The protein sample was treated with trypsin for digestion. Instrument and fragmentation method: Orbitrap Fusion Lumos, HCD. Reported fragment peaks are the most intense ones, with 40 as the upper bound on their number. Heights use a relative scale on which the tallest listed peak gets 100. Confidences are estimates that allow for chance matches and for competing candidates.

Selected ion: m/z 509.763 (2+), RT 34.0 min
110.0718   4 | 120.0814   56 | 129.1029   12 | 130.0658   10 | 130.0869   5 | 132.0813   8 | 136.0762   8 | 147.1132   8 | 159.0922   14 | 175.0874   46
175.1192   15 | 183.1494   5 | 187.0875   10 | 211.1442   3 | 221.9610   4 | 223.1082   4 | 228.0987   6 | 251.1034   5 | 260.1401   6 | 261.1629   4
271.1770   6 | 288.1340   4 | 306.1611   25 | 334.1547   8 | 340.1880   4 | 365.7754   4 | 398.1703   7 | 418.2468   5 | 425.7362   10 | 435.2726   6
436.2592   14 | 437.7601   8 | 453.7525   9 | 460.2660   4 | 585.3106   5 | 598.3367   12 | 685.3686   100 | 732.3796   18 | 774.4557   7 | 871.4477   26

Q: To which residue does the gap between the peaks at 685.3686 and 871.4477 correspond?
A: They sit 186.0791 apart, and that matches tryptophan (W) (residue mass 186.0793).

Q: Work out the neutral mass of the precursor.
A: 1017.511 Da = 2 × (m/z − 1.00728).

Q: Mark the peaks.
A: 175.1192 -> y1 +R; 435.2726 -> y3 +FL; 598.3367 -> y4 +Y; 685.3686 -> y5 +S; 871.4477 -> y6 +W; 334.1547 -> b2 +FW; 271.1770 -> y2-NH3; 418.2468 -> y3-NH3; 306.1611 -> a2; 223.1082 -> int. SY-CO; 251.1034 -> int. SY; 261.1629 -> int. FL; 398.1703 -> int. SYF; 120.0814 -> immonium F; 136.0762 -> immonium Y; 159.0922 -> immonium W

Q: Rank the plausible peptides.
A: FWSYFLR (0.99)

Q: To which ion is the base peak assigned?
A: The ion y5 gives the peak at m/z 685.3686; it corresponds to the last 5 residues (SYFLR), charge 1+.

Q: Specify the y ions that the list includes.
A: y1, y3, y4, y5 and y6.

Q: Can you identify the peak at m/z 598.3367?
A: The identity of the m/z 598.3367 peak is y4: the last 4 residues (YFLR), charge 1+.

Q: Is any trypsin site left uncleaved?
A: No missed sites.